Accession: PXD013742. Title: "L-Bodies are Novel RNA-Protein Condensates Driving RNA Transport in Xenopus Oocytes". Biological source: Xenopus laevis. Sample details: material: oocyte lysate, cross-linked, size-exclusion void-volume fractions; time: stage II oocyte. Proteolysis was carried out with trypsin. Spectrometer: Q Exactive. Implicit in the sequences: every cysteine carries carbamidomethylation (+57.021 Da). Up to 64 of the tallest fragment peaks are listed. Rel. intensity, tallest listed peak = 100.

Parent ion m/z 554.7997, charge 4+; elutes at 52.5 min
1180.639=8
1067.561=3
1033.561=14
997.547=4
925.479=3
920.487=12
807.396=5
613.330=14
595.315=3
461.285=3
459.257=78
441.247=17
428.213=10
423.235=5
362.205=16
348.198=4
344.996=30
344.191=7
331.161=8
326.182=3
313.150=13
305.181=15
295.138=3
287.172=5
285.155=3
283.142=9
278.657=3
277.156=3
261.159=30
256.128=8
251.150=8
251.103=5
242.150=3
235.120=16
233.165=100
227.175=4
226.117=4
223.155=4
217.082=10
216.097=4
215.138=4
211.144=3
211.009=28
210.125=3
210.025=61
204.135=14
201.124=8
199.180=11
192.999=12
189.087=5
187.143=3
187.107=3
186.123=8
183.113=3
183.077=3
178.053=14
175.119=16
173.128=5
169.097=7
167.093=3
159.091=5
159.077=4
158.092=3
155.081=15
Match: FISEDKLPHLLFYGPPGTGK [99%]
Monoisotopic mass: 2215.1677 Da; Precursor error: +0.9 ppm; Matched intensity: 61%; Bond coverage: 10 of 19; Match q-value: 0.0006; Residues the ladder does not order: F1-I2, E4-H9, L11-Y13, G19-K20
Identified fragments: GP internal (155.081); GT internal (159.077); IS-28 internal (173.128); IS-18 internal (183.113); y2-18 (186.123); y2-17 (187.107); SE-28 internal (189.087); LL-28 internal (199.180); IS internal (201.124); y2 (204.135); LP internal (211.144); GTG internal (216.097); SE internal (217.082); HL-28 internal (223.155); LL internal (227.175); a2 (233.165); PH internal (235.120); HL internal (251.150); PGT internal (256.128); b2 (261.159); y6(2+) (278.657); y3-18 (287.172); y3 (305.181); PGTG internal (313.150); y4-18 (344.191); b3 (348.198); y4 (362.205); y5-18 (441.247); y5 (459.257); LPHL internal (461.285); y7-18 (595.315); y7 (613.330); b9 (1067.561); b10 (1180.639)